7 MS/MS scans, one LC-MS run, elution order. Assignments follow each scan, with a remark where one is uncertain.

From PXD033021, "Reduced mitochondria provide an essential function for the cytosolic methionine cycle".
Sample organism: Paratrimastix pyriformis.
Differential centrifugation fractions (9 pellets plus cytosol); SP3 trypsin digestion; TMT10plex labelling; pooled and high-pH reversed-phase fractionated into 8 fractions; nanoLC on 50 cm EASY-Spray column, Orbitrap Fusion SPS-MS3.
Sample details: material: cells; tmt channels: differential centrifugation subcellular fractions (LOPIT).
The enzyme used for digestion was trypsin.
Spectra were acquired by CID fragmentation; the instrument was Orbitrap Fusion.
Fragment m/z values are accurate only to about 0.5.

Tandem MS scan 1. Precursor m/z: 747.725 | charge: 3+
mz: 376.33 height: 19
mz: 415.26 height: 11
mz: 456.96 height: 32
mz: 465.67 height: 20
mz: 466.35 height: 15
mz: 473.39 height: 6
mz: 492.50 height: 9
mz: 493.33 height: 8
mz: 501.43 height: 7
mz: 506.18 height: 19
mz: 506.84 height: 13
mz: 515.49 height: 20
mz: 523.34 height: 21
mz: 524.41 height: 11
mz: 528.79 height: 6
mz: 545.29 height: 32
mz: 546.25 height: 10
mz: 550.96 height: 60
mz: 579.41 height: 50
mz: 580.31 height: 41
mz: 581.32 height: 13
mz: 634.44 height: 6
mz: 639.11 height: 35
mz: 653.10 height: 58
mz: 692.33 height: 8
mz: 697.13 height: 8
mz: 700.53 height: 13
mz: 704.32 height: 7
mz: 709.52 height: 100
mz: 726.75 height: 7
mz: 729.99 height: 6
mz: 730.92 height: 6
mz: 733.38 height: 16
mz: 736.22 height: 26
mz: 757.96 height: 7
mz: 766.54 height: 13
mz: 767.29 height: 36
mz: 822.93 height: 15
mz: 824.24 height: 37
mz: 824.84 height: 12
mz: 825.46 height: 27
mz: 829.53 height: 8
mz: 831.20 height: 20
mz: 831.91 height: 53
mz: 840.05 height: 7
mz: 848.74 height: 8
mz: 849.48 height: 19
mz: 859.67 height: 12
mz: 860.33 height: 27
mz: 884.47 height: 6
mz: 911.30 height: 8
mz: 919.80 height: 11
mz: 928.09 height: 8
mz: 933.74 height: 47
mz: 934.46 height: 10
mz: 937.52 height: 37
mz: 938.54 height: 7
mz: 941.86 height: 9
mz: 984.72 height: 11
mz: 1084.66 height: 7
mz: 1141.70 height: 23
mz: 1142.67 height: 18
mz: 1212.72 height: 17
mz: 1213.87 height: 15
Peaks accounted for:
- 376.33: y1+
- 523.34: y2+
- 824.24: y5+
- 937.52: y6+
- 1084.66: y7+
- 1141.70: y8+
- 1212.72: y9+
- 941.86: y15++
- 545.29: b3+
- 692.33: b4+
- 829.53: b5+
- 415.26: b5++
- 465.67: b6++
- 515.49: b7++
- 550.96: b8++
- 579.41: b9++
- 653.10: b10++
- 767.29: b12++
- 860.33: b14++
- 933.74: b15++
- 840.05: y13-H2O++
- 700.53: b11-H2O++
- 757.96: b12-H2O++
- 709.52: y4+ or b11++
- 546.25: b3+ iso1
- 938.54: y6+ iso1
- 1142.67: y8+ iso1
- 1213.87: y9+ iso1
Sequence: (tmt)-EADFHTVAGFLDQ(deam)GFK(tmt)
Probability correct: 0.98
Modifications: a TMT 6/10/11-plex tag on the N-terminus, deamidation on Q13 and a TMT 6/10/11-plex tag on K16; Elemental formula: C98[13C]8H155N21[15N]2O30; Monoisotopic mass: 2240.1519 Da; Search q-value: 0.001; Neutral mass: 2240.153 Da; Stretches of unproven order: A2-D3, Q13-G14

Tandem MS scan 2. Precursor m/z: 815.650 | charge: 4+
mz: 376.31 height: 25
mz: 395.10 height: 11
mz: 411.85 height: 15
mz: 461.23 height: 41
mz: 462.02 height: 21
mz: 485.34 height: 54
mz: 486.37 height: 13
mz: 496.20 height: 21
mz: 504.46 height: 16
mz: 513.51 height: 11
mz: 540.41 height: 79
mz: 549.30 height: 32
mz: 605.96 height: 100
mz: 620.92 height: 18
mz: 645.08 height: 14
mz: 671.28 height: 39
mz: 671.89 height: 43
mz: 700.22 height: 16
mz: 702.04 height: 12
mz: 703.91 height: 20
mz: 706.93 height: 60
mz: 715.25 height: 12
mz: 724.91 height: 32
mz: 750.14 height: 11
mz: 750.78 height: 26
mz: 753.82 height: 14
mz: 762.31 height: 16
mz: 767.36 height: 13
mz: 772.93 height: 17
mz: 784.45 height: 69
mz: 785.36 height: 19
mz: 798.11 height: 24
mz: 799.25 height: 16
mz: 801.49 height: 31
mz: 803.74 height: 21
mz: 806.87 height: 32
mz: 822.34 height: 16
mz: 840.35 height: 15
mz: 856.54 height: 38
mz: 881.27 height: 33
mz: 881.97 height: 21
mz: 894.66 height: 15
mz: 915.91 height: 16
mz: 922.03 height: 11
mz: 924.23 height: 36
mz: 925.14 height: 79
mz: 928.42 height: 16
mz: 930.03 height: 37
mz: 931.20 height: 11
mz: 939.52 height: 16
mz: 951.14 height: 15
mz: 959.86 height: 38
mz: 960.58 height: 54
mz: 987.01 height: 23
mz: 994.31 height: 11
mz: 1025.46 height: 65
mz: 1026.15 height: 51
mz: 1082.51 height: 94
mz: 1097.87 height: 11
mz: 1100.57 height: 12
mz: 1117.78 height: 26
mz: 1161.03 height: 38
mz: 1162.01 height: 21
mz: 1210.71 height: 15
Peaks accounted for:
- 395.10: y3+
- 496.20: y4+
- 856.54: y7+
- 645.08: y11++
- 881.27: y16++
- 924.23: y17++
- 959.86: y18++
- 1025.46: y19++
- 1117.78: y21++
- 1161.03: y22++
- 485.34: b3+
- 840.35: b8+
- 939.52: b9+
- 750.78: b15++
- 894.66: b18++
- 930.03: b19++
- 1210.71: b12+ or y23++
- 486.37: b3+ iso1
Sequence: (tmt)-SPAPGGGSVSALMASC(cam)GAALGEM(ox)VGW(kyn)LTYGR
Probability correct: 0.85
Modifications: a TMT 6/10/11-plex tag on the N-terminus, carbamidomethylation on C16, oxidation on M23 and oxidation to kynurenine on W26; Elemental formula: C136[13C]4H224N37[15N]O45S3; Monoisotopic mass: 3258.5674 Da; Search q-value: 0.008; Neutral mass: 3258.571 Da; Stretches of unproven order: S1-A3, P4-S8, A11-L12, C16-A18, G21-V24, G25-L27, Y29-R31

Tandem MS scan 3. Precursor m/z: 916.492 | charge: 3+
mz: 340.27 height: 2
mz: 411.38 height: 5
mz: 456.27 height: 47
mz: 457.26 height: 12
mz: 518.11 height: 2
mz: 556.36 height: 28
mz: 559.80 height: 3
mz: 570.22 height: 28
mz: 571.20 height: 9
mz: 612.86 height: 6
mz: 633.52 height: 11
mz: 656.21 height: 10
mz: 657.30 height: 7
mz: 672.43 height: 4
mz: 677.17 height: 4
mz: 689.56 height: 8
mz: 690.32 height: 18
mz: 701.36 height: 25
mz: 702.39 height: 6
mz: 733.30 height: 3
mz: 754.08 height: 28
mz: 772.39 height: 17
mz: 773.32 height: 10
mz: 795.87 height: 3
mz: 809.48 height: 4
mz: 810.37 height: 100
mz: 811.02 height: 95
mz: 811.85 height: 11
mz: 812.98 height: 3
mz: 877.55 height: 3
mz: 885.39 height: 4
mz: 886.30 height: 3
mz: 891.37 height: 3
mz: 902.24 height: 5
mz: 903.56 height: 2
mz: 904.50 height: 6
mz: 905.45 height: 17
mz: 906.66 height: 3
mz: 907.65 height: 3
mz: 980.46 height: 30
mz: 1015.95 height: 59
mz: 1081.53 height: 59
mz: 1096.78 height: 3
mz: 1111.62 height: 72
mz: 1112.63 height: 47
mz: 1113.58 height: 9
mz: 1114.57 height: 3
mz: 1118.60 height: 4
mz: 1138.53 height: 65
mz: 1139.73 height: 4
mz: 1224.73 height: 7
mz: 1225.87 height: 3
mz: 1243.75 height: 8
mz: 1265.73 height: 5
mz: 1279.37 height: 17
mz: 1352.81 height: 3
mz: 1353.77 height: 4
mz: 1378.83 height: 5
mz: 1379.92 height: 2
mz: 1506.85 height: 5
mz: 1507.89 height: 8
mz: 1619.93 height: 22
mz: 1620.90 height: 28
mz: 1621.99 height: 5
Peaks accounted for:
- 456.27: y4+
- 672.43: b6+
- 1118.60: b10+
- 1265.73: b11+
- 633.52: b11++
- 1378.83: b12+
- 690.32: b12++
- 1506.85: b13+
- 754.08: b13++
- 1619.93: b14+
- 810.37: b14++
- 980.46: b17++
- 1015.95: b18++
- 701.36: y6-NH3+
- 772.39: y7-NH3+
- 1111.62: y10-NH3+
- 457.26: y4+ iso1
- 702.39: y6-NH3+ iso1
- 1112.63: y10-NH3+ iso1
- 1379.92: b12+ iso1
- 1620.90: b14+ iso1
Sequence: (tmt)-SGAGGITESEFLQIPELAM(ox)N(deam)PLAR
Probability correct: 0.70
Lower-ranked matches: (tmt)-SGAGGITESEFLQIPELAM(ox)NPLAR via the M+1 peak (prob. 0.15)
Neutral mass: 2746.454 Da

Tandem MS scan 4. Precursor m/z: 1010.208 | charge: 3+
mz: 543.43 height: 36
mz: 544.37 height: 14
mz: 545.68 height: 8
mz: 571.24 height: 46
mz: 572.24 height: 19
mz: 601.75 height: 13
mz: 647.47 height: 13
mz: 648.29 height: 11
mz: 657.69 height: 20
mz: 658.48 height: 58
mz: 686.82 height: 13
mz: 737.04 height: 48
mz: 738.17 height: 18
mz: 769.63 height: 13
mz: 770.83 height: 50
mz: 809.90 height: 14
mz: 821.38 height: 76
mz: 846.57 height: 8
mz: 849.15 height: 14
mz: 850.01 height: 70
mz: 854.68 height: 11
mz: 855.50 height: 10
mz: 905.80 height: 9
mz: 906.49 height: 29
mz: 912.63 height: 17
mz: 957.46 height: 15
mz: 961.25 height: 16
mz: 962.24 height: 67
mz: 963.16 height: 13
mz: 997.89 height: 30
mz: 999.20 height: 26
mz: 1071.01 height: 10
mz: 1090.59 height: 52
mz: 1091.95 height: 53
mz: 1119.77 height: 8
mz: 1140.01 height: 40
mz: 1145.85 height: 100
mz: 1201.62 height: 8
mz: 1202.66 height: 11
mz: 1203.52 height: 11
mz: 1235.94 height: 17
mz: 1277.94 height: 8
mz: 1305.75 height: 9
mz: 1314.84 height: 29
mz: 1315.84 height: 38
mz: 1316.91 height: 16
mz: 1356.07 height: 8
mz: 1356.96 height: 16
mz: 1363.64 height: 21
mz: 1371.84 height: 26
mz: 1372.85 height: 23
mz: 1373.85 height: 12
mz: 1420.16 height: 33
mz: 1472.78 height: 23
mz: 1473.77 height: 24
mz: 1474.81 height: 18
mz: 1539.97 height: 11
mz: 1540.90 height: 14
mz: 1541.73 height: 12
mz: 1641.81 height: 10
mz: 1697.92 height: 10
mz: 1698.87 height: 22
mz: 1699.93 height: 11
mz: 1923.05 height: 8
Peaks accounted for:
- 647.47: y5+
- 846.57: y7+
- 1090.59: y9+
- 1472.78: y13+
- 737.04: y13++
- 821.38: y15++
- 1697.92: y16+
- 905.80: y17++
- 543.43: b3+
- 1091.95: b19++
- 769.63: b5+ or b13-H2O++
- 544.37: b3+ iso1
- 1473.77: y13+ iso1
Sequence: (tmt)-TLVPEM(ox)GPFLGPAPADVPFAQETELR via the M+1 peak
Probability correct: 0.55
Lower-ranked matches: (tmt)-TLVPEMGPFLGP(ox)APADVPFAQETELR via the M+1 peak (prob. 0.10)
Neutral mass: 3027.602 Da (M+1 peak)

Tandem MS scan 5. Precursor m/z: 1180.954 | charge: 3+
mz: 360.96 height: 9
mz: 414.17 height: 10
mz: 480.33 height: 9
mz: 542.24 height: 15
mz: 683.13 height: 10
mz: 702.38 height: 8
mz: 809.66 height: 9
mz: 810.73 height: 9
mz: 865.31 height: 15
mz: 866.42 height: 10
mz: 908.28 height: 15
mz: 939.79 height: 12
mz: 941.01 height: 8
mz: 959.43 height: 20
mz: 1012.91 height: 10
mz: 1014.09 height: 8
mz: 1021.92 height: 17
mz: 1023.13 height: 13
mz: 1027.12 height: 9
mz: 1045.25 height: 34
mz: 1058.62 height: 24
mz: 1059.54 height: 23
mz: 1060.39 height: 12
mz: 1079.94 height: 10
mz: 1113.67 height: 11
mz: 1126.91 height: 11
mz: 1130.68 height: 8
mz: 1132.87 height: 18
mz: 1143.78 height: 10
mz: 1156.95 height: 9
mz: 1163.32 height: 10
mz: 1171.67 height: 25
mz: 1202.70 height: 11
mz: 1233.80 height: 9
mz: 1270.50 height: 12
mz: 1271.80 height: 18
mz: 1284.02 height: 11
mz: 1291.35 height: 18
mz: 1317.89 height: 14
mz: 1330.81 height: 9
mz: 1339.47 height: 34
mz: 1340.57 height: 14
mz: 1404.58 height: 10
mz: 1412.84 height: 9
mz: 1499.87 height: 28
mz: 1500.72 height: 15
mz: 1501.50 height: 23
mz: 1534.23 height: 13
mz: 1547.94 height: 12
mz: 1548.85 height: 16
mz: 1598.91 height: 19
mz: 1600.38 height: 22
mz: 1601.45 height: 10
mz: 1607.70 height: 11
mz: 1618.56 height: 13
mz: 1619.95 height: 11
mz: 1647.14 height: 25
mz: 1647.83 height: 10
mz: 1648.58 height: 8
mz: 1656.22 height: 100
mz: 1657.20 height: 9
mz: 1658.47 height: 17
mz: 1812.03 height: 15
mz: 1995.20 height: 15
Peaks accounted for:
- 865.31: y7+
- 1547.94: y11+
- 1021.92: y15++
- 414.17: b2+
- 542.24: b3+
- 702.38: b4+
- 959.43: b6+
- 1058.62: b7+
- 1171.67: b8+
- 1270.50: b9+
- 1499.87: b11+
- 1500.72: b11+ iso1
Sequence: (tmt)-LAQC(cam)QEVLVNDYFLAPLK(tmt)DEFLEN(deam)GR
Probability correct: 0.80
Neutral mass: 3539.840 Da

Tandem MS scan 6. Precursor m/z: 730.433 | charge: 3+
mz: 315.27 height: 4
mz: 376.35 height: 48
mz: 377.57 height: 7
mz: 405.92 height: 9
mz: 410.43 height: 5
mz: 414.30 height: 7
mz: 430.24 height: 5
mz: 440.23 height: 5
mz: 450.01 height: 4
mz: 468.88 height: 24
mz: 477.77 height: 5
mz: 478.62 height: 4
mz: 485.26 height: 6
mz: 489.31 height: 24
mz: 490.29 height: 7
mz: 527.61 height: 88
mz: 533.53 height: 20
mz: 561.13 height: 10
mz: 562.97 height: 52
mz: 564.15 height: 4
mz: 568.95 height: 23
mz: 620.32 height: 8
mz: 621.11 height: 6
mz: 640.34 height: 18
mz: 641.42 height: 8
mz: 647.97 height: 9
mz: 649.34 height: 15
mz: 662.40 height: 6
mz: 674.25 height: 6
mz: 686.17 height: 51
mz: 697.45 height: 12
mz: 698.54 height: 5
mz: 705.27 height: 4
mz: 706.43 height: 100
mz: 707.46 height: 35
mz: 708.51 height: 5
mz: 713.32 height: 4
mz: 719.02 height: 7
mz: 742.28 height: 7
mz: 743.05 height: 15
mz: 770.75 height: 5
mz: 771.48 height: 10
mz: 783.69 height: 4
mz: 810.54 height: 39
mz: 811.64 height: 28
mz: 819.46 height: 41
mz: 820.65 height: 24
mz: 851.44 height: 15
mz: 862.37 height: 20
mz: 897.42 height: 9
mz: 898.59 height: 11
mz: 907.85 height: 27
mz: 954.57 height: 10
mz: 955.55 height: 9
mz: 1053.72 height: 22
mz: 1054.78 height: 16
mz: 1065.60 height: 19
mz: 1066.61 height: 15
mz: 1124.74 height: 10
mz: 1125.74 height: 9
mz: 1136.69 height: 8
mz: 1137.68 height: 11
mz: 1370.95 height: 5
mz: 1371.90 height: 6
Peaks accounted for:
- 376.35: y1+
- 489.31: y2+
- 649.34: y3+
- 706.43: y4+
- 819.46: y5+
- 410.43: y5++
- 1065.60: y7+
- 533.53: y7++
- 1136.69: y8+
- 568.95: y8++
- 414.30: b2+
- 640.34: b4+
- 697.45: b5+
- 810.54: b6+
- 405.92: b6++
- 954.57: b8+
- 477.77: b8++
- 1053.72: b9+
- 527.61: b9++
- 1124.74: b10+
- 562.97: b10++
- 620.32: b11++
- 686.17: b12++
- 851.44: b15++
- 907.85: b16++
- 468.88: b8-H2O++
- 898.59: b16-H2O++
- 315.27: a1+
- 490.29: y2+ iso1
- 641.42: b4+ iso1
- 698.54: b5+ iso1
- 707.46: y4+ iso1
- 820.65: y5+ iso1
- 1054.78: b9+ iso1
- 1066.61: y7+ iso1
Sequence: (tmt)-LALLGISGVAN(deam)MLGC(cam)IK(tmt)
Probability correct: 0.98
Modifications: a TMT 6/10/11-plex tag on the N-terminus, deamidation on N11, carbamidomethylation on C15 and a TMT 6/10/11-plex tag on K17; Elemental formula: C92[13C]8H175N21[15N]2O26S2; Monoisotopic mass: 2188.2729 Da; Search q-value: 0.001; Neutral mass: 2188.277 Da; Stretches of unproven order: L1-A2, S7-G8

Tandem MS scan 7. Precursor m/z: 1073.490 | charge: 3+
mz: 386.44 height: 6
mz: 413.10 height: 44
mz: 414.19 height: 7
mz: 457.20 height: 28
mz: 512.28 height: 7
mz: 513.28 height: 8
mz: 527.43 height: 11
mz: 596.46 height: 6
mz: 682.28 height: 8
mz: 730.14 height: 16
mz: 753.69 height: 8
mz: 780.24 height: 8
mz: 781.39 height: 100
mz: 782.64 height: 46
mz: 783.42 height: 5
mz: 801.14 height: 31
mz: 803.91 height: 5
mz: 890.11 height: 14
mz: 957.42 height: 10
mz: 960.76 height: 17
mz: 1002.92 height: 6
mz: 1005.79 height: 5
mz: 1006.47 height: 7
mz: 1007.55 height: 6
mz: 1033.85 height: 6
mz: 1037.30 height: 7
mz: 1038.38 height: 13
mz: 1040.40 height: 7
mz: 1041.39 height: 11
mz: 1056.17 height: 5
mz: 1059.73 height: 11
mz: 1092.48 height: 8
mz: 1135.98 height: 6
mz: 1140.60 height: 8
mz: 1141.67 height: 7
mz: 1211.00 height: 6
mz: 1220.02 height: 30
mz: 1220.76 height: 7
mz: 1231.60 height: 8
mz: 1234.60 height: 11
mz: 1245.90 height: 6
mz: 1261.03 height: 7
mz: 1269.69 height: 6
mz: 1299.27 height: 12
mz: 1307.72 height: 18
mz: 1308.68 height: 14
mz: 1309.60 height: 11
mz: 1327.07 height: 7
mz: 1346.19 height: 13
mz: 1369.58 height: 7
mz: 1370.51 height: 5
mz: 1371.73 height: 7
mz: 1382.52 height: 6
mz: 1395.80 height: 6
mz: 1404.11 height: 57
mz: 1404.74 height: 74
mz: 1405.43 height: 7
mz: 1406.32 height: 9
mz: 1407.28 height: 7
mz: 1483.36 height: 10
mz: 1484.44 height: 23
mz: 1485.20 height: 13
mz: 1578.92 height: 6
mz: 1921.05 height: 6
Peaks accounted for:
- 413.10: y3+
- 512.28: y4+
- 730.14: y6+
- 890.11: y7+
- 1037.30: y8+
- 1369.58: y11+
- 457.20: b3+
- 682.28: b5+
- 781.39: b6+
- 1006.47: b8+
- 1307.72: b10+
- 1404.74: b11+
- 1921.05: b16+
- 960.76: b16++
- 1041.39: b17++
- 1404.11: b23++
- 1483.36: b24++
- 414.19: y3+ iso1
- 1308.68: b10+ iso1
- 1370.51: y11+ iso1
Sequence: (tmt)-GVAPQVPQWDPTAC(cam)IAC(cam)TFC(cam)SMVC(cam)PH
Probability correct: 0.99
Modifications: a TMT 6/10/11-plex tag on the N-terminus, carbamidomethylation on C14, carbamidomethylation on C17, carbamidomethylation on C20 and carbamidomethylation on C24; Elemental formula: C136[13C]4H213N36[15N]O40S5; Monoisotopic mass: 3217.4479 Da; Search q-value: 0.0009; Neutral mass: 3217.448 Da; Termini: one end was not made by the enzyme; Stretches of unproven order: G1-A3, P4-Q5, P7-Q8, W9-D10, T12-I15, S21-M22, P25-H26